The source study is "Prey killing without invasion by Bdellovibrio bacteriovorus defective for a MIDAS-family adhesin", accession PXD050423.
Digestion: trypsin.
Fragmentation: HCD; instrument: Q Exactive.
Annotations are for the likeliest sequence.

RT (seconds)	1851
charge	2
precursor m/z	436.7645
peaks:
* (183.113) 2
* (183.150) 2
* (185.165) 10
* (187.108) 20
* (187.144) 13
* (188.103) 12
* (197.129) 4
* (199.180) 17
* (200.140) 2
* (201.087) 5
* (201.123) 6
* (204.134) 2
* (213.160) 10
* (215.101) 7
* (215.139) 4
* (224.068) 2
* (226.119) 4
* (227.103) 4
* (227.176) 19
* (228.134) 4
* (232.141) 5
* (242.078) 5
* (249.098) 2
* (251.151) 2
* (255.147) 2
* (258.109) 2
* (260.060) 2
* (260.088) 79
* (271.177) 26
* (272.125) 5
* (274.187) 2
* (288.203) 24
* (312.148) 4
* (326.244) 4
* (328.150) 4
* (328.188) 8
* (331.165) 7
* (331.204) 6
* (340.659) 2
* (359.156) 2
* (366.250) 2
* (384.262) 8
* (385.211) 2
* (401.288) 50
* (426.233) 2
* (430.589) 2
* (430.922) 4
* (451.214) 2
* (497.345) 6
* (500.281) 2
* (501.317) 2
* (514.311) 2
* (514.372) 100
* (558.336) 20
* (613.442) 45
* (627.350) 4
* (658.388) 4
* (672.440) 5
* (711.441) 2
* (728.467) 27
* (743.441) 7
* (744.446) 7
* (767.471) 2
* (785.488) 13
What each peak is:
288.203: y2
401.288: y3
672.440: y6
201.087: b2
272.125: b3
385.211: b4
271.177: y2-NH3
384.262: y3-NH3
Peptide: AEAISLLR
Confidence: 95%
Next best: none
Molecular formula: C38H69N11O12
Theoretical neutral mass: 871.5127 Da
Precursor mass error: +2.0 ppm
Bond coverage: 5 of 7
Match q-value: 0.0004
Precursor neutral mass: 871.514 Da
Peptide ends: one end was not made by the enzyme